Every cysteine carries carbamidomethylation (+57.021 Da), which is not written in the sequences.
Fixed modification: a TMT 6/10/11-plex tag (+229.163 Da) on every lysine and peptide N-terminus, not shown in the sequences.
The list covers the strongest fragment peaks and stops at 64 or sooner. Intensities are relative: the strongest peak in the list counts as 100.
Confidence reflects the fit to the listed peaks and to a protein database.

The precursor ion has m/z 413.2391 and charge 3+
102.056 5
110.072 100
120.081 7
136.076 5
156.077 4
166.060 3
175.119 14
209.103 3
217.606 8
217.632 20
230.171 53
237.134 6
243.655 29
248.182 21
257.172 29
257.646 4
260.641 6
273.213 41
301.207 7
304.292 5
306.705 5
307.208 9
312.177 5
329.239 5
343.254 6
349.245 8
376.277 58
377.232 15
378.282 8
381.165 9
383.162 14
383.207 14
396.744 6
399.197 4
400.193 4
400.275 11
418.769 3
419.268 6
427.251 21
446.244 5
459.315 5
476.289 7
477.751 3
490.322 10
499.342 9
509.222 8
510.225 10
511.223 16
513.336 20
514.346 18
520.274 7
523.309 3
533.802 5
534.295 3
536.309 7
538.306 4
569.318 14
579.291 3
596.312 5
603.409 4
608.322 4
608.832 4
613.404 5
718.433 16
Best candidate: LFLDHAHR 99%
Precursor error: +2.0 ppm; Intensity explained: 30%; Backbone bonds with an ion: 6 of 7
Labelled peaks: 175.119 = y1 +R, 312.177 = y2 +H, 520.274 = y4 +HA, 260.641 = y4++, 343.254 = b1 +L, 490.322 = b2 +F, 603.409 = b3 +L, 718.433 = b4 +D, 110.072 = imm(H), 120.081 = imm(F), 230.171 = tag ion

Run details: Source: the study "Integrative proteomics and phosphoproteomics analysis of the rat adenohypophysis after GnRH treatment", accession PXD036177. Species of origin: Rattus norvegicus. Conditions of this sample: material: adenohypophysis; multiplexed conditions: negative control and GnRH (gonadorelin) treated. The digestion used trypsin. Peptides were fragmented with HCD and the spectra were recorded on Q Exactive HF.